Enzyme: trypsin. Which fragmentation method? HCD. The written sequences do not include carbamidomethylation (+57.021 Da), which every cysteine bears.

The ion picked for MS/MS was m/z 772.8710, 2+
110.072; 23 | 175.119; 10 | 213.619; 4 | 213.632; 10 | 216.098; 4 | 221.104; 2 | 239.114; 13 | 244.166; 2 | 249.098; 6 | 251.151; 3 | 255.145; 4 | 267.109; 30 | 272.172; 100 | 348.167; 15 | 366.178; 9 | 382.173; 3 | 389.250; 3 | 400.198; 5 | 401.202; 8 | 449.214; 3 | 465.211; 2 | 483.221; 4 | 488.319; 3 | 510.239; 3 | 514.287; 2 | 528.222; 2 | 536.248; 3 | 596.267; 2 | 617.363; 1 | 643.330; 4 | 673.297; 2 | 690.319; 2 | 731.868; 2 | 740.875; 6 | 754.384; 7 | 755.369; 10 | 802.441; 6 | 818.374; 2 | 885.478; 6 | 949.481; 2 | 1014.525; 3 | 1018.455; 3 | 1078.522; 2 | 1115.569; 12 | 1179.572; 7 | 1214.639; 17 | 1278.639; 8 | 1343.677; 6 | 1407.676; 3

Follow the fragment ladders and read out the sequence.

The precursor's neutral mass is 1543.727 Da, given m/z 772.8710 and charge 2+.

Stepping through the y ions from the C-terminus, beginning from water plus a proton (19.018):
y1 175.119: +156.101 = R
y3 389.250: +214.131 = a gap that may be L/I + T (this step gives no order)
y4 488.319: +99.069 = V
y5 617.363: +129.044 = E
y7 802.441: +185.078 = a gap that may be A + N, or G + Q (this step gives no order)
y8 949.481: +147.040 = M(+15.99)
y9 1078.522: +129.041 = E
y10 1179.572: +101.050 = T
y11 1278.639: +99.067 = V
y12 1407.676: +129.037 = E
Intact peptide (MH+) less the final y ion: 137.06 = H

Reading the b ions from the N-terminus, with a proton (1.007) as the start:
b2 267.109: +266.102 = a gap that may be E + H (this step gives no order)
b3 366.178: +99.069 = V
b5 596.267: +230.089 = a gap that may be E + T, or M + V (this step gives no order)

Sequence with mass gaps: HEVTEM[Oxidation]{185.078}EV{214.131}R.

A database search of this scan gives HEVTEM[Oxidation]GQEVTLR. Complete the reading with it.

- GQ: calculated 185.080, observed 185.078
- TL: calculated 214.132, observed 214.131
Whole peptide: calculated 1543.730 Da, measured 1543.727.

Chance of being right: 0.99
Peak identities: 110.072 immonium H, 175.119 y1+, 239.114 a2+, 249.098 b2-H2O+, 267.109 b2+, 348.167 b3-H2O+, 366.178 b3+, 389.250 y3+, 449.214 b4-H2O+, 488.319 y4+, 596.267 b5+, 617.363 y5+, 740.875 precursor-CH4SO++, 802.441 y7+, 885.478 y8-CH4SO+, 949.481 y8+, 1014.525 y9-CH4SO+, 1078.522 y9+, 1115.569 y10-CH4SO+, 1179.572 y10+, 1214.639 y11-CH4SO+, 1278.639 y11+, 1343.677 y12-CH4SO+, 1407.676 y12+